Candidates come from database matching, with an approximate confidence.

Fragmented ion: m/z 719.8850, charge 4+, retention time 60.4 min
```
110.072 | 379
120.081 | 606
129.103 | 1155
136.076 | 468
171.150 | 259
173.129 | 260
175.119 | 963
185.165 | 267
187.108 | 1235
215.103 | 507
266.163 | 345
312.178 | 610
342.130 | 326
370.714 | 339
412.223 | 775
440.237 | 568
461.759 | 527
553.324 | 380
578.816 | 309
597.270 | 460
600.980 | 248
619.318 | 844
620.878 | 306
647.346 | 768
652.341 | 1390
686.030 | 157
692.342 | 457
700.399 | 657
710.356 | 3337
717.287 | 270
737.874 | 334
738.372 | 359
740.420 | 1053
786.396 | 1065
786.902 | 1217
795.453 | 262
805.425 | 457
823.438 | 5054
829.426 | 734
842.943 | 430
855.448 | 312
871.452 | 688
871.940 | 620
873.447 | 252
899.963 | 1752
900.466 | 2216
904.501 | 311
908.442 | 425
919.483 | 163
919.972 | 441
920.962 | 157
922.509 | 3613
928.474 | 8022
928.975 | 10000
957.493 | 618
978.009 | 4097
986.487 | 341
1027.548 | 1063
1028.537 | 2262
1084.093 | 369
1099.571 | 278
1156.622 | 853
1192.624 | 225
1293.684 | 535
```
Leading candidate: KMYSSILVVGGGLMFHKAQEFLQHR - 99%
Modifications: none
Elemental formula: C131H206N36O33S2
Precursor mass error: +4.1 ppm
Backbone bonds with an ion: 18 of 24
Species: Homo sapiens
Observed mass: 2875.511 Da
Order not shown by the fragments: K1-S5, M14-F15, E20-F21
Peak identities:
```
110.072 | 379 imm. H
120.081 | 606 imm. F
129.103 | 1155 ?
136.076 | 468 imm. Y
171.150 | 259 ?
173.129 | 260 ?
175.119 | 963 y1
185.165 | 267 ?
187.108 | 1235 ?
215.103 | 507 ?
266.163 | 345 internal-HK
312.178 | 610 y2
342.130 | 326 ?
370.714 | 339 ?
412.223 | 775 b7²⁺
440.237 | 568 y3
461.759 | 527 b8²⁺
553.324 | 380 y4
578.816 | 309 y9²⁺
597.270 | 460 b5
600.980 | 248 ?
619.318 | 844 y16³⁺
620.878 | 306 ?
647.346 | 768 y10²⁺
652.341 | 1390 y17³⁺
686.030 | 157 ?
692.342 | 457 b6-H2O
700.399 | 657 ?
710.356 | 3337 b6
717.287 | 270 ?
737.874 | 334 ?
738.372 | 359 ?
740.420 | 1053 ?
786.396 | 1065 y12²⁺
786.902 | 1217 y12²⁺ iso1
795.453 | 262 ?
805.425 | 457 b7-H2O
823.438 | 5054 b7
829.426 | 734 y6
842.943 | 430 y13²⁺
855.448 | 312 ?
871.452 | 688 y14²⁺
871.940 | 620 ?
873.447 | 252 ?
899.963 | 1752 y15²⁺
900.466 | 2216 y15²⁺ iso1
904.501 | 311 b8-H2O
908.442 | 425 ?
919.483 | 163 ?
919.972 | 441 ?
920.962 | 157 ?
922.509 | 3613 b8
928.474 | 8022 y16²⁺
928.975 | 10000 y16²⁺ iso1
957.493 | 618 y7
978.009 | 4097 y17²⁺
986.487 | 341 ?
1027.548 | 1063 y18²⁺
1028.537 | 2262 y8
1084.093 | 369 y19²⁺
1099.571 | 278 ?
1156.622 | 853 y9
1192.624 | 225 ?
1293.684 | 535 y10
```

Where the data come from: This one is from Homo sapiens. Digestion was done with trypsin. Fragmentation was done with HCD.